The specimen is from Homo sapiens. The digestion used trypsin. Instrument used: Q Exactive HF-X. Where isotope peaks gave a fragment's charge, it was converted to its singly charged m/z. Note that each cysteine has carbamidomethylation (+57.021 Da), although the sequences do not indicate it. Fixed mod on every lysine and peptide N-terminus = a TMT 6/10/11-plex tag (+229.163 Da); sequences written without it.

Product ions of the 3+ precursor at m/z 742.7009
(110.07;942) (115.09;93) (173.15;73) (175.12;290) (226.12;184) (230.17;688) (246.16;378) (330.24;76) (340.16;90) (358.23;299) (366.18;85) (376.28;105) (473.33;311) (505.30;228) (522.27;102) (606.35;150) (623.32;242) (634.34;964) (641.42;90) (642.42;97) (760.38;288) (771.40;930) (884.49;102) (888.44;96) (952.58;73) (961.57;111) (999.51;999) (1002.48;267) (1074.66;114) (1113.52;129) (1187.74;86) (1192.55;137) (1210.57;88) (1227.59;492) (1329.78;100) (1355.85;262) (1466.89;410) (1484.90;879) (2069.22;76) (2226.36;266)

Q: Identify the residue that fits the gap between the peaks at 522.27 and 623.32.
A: Taking the difference yields 101.05, in agreement with threonine (T), residue mass 101.05.

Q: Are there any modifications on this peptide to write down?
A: None.

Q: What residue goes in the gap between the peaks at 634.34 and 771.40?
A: The spacing of 137.06 matches histidine (H), whose residue mass is 137.06.

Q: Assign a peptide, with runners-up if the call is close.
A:
* QFEHLDPQNQHTFEAR [0.99]

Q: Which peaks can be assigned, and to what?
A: {"immonium H": 110.07, "y1": 175.12, "internal PQ": 226.12, "intact tag": 230.17, "y2": 246.16, "a1": 330.24, "internal PQN": 340.16, "b1": 358.23, "internal HLD": 366.18, "b2": 505.30, "y4": 522.27, "a3": 606.35, "y5": 623.32, "b3": 634.34, "y6": 760.38, "b4": 771.40, "b5": 884.49, "y7": 888.44, "b6": 999.51, "y8": 1002.48, "y9-NH3": 1113.52, "y10-NH3": 1210.57, "y10": 1227.59}

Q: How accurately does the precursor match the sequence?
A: Calculation gives m/z 742.7012, hence an error of -0.4 ppm.

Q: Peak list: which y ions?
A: y1, y2, y4, y5, y6, y7, y8 and y10.